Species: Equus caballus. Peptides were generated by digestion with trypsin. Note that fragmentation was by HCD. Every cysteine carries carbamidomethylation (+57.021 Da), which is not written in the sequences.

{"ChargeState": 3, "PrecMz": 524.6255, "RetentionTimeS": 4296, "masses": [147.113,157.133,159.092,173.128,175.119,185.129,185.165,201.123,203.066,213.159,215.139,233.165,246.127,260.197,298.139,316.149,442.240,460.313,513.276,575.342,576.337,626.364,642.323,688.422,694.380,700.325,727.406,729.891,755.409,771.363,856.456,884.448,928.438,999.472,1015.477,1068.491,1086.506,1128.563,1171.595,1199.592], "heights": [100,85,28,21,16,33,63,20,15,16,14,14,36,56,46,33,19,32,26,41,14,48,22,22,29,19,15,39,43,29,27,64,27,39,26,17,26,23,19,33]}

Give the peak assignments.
{"147.113": "y1", "260.197": "y2", "460.313": "y4", "575.342": "y5", "688.422": "y6", "694.380": "y12++", "729.891": "y13++", "185.129": "b2", "626.364": "b6", "755.409": "b7", "884.448": "b8", "1199.592": "b11", "157.133": "a2", "727.406": "a7", "856.456": "a8", "1171.595": "a11", "173.128": "internal-SL-CO", "201.123": "internal-SL", "203.066": "internal-DS", "298.139": "internal-LDS-H2O", "316.149": "internal-LDS", "442.240": "internal-IRGD"}

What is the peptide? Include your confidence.
LAIRGDEELDSLIK
Probability correct: 99%

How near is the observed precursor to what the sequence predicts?
Computed m/z 524.6262, giving -1.2 ppm error.

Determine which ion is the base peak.
The ion y1 gives the peak at m/z 147.113; it corresponds to the last residue (K), charge 1+.

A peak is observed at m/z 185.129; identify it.
The peak at m/z 185.129 is the ion b2, which here means the first 2 residues (LA), charge 1+.

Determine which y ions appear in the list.
y1, y2, y4, y5, y6, y12 and y13.